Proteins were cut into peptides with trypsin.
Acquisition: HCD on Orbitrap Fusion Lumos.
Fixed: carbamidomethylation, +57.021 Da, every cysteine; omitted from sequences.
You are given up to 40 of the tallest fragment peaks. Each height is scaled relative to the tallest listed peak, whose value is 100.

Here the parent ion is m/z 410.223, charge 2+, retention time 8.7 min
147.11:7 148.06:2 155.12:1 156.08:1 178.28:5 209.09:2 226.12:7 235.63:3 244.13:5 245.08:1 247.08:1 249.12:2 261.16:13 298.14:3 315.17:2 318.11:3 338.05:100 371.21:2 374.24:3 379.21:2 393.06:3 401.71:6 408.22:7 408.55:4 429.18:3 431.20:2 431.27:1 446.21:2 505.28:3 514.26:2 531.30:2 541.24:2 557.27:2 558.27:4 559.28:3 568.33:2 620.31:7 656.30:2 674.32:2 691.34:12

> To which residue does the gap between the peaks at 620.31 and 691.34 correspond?
The gap amounts to 71.03; the matching residue is alanine (A) at residue mass 71.04.

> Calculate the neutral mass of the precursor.
It is 818.431 Da, since (m/z − 1.00728) × 2 gives that value.

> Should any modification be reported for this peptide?
No modification to report.

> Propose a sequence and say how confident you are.
- KADMINK | 99%

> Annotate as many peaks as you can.
147.11 = y(1); 261.16 = y(2); 374.24 = y(3); 505.28 = y(4); 620.31 = y(5); 691.34 = y(6); 315.17 = b(3); 446.21 = b(4); 244.13 = y(2)-NH3; 674.32 = y(6)-NH3; 298.14 = b(3)-NH3; 429.18 = b(4)-NH3; 656.30 = b(6)-NH3; 401.71 = parent-NH3²⁺; 318.11 = internal ADM; 431.20 = internal ADMI

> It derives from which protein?
Serine/threonine-protein kinase greatwall (MASTL, Q96GX5, Homo sapiens), residues 66 to 72; the same sequence is also encoded elsewhere (other genes: 1).

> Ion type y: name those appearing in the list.
y1, y2, y3, y4, y5 and y6.

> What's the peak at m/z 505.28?
At m/z 505.28 the ion is y(4), which denotes the last 4 residues (MINK), charge 1+.

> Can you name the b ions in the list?
b3 and b4.